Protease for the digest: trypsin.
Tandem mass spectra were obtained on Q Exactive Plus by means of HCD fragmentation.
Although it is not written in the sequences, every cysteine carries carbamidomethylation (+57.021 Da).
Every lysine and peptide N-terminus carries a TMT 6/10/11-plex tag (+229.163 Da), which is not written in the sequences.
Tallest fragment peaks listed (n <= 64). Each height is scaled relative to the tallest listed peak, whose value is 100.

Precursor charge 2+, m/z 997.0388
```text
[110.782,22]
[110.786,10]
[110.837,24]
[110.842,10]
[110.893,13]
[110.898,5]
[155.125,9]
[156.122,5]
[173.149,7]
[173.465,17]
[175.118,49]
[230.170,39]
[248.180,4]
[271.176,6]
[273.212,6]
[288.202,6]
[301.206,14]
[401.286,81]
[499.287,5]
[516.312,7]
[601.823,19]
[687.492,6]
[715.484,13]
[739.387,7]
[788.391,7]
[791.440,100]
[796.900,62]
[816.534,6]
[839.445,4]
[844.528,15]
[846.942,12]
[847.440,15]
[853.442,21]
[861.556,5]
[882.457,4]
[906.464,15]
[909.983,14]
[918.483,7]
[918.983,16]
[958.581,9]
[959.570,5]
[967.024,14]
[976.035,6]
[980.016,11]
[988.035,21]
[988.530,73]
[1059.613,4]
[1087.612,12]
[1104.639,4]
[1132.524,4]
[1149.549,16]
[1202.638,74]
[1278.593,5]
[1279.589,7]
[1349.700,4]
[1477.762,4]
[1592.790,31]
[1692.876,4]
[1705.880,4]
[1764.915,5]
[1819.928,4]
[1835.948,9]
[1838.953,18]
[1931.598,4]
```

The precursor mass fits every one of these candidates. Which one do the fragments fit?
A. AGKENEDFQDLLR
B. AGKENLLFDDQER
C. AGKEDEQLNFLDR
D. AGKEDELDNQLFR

The answer is A.

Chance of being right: 0.99
Fragment assignments:
175.118: y1
230.170: whole tag
271.176: y2-NH3
273.212: a1
288.202: y2
301.206: b1
401.286: y3
499.287: y4-NH3
516.312: y4
601.823: b7(2+)
687.492: a3
715.484: b3
739.387: b9(2+)
788.391: b10-NH3(2+)
791.440: y6
796.900: b10(2+)
816.534: a4
844.528: b4
846.942: y12(2+)
847.440: y12(2+) isotope
853.442: b11(2+)
906.464: y7
909.983: b12(2+)
988.035: p-H2O(2+)
988.530: p-NH3(2+)
1059.613: a6
1087.612: b6
1132.524: y9-NH3
1149.549: y9
1202.638: b7
1278.593: y10
1279.589: y10 isotope
1349.700: b8
1477.762: b9
1592.790: b10
1692.876: y12
1705.880: b11